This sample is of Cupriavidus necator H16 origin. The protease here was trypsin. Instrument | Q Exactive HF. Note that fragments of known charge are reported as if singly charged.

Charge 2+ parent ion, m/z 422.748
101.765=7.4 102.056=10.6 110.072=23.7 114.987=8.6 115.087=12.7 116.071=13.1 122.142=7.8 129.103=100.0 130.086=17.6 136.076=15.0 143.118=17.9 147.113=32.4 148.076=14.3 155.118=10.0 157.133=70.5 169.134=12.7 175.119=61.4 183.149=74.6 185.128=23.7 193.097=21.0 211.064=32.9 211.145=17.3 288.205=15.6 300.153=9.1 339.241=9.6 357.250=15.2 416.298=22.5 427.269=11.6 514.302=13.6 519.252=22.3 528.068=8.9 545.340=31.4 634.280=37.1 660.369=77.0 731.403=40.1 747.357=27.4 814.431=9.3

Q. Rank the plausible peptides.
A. LADEKIR [99%]

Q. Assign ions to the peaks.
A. 102.056 is immonium E, 157.133 is a(2), 175.119 is y(1), 185.128 is b(2), 288.205 is y(2), 300.153 is b(3), 416.298 is y(3), 545.340 is y(4), 660.369 is y(5), 731.403 is y(6)